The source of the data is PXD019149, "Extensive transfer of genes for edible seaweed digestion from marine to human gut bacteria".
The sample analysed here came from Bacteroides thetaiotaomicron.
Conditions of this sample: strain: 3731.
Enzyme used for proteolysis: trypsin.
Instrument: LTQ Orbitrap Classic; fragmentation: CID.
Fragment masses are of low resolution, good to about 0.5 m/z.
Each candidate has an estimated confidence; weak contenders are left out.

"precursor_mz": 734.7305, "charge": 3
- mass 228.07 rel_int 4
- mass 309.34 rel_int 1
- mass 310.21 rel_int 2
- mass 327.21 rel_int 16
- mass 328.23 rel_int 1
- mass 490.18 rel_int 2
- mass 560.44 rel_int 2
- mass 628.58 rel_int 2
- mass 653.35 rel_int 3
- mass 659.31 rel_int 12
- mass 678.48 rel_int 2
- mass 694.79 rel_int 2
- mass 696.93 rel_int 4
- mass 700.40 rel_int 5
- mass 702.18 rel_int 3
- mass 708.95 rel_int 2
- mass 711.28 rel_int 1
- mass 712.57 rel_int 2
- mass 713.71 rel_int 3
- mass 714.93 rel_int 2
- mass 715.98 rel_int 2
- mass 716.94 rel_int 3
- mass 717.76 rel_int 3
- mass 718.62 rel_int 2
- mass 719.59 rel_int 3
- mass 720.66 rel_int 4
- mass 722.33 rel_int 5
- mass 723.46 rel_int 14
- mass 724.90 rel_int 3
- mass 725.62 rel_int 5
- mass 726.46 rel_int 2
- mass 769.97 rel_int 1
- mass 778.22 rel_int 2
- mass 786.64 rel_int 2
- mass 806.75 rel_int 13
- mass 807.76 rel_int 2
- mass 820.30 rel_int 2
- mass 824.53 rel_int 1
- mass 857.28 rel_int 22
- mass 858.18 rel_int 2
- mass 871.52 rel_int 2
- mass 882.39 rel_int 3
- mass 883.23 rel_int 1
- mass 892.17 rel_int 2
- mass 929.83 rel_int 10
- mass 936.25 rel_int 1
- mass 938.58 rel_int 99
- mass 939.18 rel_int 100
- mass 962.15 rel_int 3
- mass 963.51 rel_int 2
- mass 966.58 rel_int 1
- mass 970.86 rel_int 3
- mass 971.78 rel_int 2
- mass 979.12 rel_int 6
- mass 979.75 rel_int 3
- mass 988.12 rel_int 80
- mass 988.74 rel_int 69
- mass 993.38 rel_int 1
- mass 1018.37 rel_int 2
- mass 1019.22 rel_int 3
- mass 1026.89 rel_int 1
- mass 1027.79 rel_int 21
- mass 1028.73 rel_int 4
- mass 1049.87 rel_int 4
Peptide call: NLVYTPHIYVVDLDIDGKK [90%]
Chemical formula: C102H160N24O30; Calculated mass: 2201.1732 Da; Taxon: Bacteroides thetaiotaomicron; Measured neutral mass: 2201.170 Da; Order not fixed by the main ion series: N1-L2, P6-K19
Ions assigned: {"228.07": "b(2)", "327.21": "b(3)", "659.31": "y(17)³⁺", "806.75": "y(14)²⁺", "857.28": "y(15)²⁺", "929.83": "y(16)-H2O²⁺ or y(16)-NH3²⁺", "938.58": "b(8) or y(16)²⁺", "988.12": "y(17)²⁺"}